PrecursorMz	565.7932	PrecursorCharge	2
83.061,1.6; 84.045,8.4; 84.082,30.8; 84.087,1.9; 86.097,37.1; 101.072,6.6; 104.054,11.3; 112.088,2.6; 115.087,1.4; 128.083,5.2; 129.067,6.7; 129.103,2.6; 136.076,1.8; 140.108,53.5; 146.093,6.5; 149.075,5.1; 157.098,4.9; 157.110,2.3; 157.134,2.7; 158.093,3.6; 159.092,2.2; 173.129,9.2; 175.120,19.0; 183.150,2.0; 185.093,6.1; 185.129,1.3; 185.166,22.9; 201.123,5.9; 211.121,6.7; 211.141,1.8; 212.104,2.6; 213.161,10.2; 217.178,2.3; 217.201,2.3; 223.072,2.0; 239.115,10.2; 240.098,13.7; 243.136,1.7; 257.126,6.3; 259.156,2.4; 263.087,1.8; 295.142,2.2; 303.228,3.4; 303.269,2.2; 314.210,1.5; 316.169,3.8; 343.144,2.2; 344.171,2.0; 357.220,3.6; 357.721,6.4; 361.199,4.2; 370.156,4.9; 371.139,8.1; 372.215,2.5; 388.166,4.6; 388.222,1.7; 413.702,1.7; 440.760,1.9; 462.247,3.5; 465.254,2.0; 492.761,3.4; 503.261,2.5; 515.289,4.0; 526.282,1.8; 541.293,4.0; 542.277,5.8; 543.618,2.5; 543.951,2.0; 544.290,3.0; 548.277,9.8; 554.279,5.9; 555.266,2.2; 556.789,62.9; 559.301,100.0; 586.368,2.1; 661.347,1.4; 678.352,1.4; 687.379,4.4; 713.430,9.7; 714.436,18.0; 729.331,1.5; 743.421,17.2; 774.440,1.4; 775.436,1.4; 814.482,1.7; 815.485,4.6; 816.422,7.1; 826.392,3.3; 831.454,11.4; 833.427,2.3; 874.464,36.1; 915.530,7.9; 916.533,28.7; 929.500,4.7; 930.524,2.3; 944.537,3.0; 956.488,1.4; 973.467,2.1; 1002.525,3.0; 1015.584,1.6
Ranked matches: {"QQMK[Propionyl]PTWR": "90%"}
Molecular formula: C50H79N15O13S
Monoisotopic mass: 1129.5702 Da
Backbone bonds with an ion: 7 of 7
Source protein: Xaa-Arg dipeptidase (PM20D2, Q8IYS1)
Protein's organism: Homo sapiens
Measured neutral mass: 1129.572 Da
Order not shown by the fragments: none
Ion assignments: 84.045 -> imm(Q-NH3) | 101.072 -> a1 | 104.054 -> imm(M) | 112.088 -> imm(R-NH3) | 157.110 -> y1-H2O | 158.093 -> y1-NH3 | 159.092 -> imm(W) | 175.120 -> y1 | 239.115 -> b2-H2O | 240.098 -> b2-NH3 | 257.126 -> b2 | 316.169 -> internal MK[Propionyl] | 344.171 -> y2-NH3 | 361.199 -> y2 | 370.156 -> b3-H2O | 371.139 -> b3-NH3 | 372.215 -> y5^2+ | 388.166 -> b3 | 462.247 -> y3 | 492.761 -> y7-H2O^2+ | 541.293 -> y4-H2O | 542.277 -> y4-NH3 | 554.279 -> b4-H2O | 555.266 -> b4-NH3 | 556.789 -> precursor-H2O^2+ | 559.301 -> y4 | 743.421 -> y5 | 874.464 -> y6 | 1002.525 -> y7

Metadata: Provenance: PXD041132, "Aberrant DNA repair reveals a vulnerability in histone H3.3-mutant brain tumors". The analysed material came from Homo sapiens. The study asks how pediatric glioma histone H3.3 mutations (K27M, G34R, G34V) affect histone modifications alongside aberrant DNA repair. U2OS cells expressing SNAP-tagged wild-type or mutant H3.3 were extracted, and histone bands were profiled for post-translational modifications by label-free LC-MS/MS, with solvent blanks included. Sample conditions: strain: U2OS; material: cells (histone gel bands from total extract). Peptides were produced with trypsin as the protease. Instrument and fragmentation method: Q Exactive HF, HCD.